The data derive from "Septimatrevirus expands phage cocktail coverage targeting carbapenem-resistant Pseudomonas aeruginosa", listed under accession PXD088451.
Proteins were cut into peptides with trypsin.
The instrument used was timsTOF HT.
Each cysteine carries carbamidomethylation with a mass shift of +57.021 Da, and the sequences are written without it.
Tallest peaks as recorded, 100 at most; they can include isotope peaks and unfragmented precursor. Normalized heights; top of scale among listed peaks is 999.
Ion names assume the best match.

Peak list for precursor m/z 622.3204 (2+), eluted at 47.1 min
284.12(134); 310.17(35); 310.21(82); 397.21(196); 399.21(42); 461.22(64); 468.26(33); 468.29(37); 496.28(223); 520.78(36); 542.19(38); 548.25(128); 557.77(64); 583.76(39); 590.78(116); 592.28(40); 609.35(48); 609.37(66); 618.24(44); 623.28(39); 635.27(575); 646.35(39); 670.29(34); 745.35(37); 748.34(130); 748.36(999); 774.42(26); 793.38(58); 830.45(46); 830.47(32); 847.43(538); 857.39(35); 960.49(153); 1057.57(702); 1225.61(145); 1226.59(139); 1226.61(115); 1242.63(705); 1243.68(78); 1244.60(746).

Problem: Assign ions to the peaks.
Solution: y7 = 748.36, y10 = 1057.57, y6 = 635.27, y8 = 847.43, b5 = 496.28, b4 = 397.21, y9 = 960.49, b3 = 284.12, y5 = 548.25, PLV internal = 310.21, b6 = 609.37, y4 = 461.22, y6-NH3 = 618.24, y10-NH3^2+ = 520.78

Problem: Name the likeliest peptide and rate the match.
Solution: ADPLVISSGNDR
Match confidence: very strong, 99%

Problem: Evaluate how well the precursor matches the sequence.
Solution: Calc. m/z 622.3175, error +4.7 ppm.

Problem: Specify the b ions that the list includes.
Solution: b3, b4, b5 and b6.

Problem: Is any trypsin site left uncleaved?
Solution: No, none.

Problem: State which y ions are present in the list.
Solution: y4, y5, y6, y7, y8, y9 and y10.